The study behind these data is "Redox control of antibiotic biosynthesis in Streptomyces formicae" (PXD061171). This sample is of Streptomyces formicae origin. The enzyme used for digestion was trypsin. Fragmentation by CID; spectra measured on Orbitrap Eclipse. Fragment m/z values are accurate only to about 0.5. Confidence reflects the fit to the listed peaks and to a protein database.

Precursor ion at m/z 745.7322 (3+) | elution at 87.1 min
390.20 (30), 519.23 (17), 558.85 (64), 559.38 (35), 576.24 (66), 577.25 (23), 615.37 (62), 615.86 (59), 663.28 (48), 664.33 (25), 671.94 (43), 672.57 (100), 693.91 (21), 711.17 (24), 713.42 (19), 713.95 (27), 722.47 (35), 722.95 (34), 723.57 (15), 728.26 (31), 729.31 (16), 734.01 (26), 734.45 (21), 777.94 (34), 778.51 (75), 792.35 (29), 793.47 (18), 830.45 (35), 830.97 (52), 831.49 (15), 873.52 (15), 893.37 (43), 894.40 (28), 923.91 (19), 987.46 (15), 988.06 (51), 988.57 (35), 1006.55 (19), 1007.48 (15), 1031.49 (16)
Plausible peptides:
- (+304.21)-VQELVDAGLLTESGEGASR - 99%
PTMs: a TMTpro tag on the N-terminus; Molecular formula: C88[13C]7H160N24[15N]2O35; Monoisotopic mass: 2234.1715 Da; Explained intensity: 51%; Bond coverage: 11 of 18; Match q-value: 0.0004; Protein match: Transcriptional regulator, ROK family protein (KY5_0960c, A0A291Q390); Protein's organism: Streptomyces formicae; Neutral mass: 2234.175 Da; Order taken from the database: V1-V5, A7-L9, G16-A17
Marked peaks:
390.20: y4
519.23: y5
576.24: y6
577.25: y6 13C
615.37: b9 2+
663.28: y7
664.33: y7 13C
671.94: b10 2+
713.42: b11-H2O 2+
722.47: b11 2+
777.94: b12-H2O 2+
792.35: y8
793.47: y8 13C
830.45: b13 2+
873.52: b5
893.37: y9
894.40: y9 13C
923.91: b15 2+
987.46: b17 2+
988.57: b6
1006.55: y10
1007.48: y10 13C
1031.49: b18 2+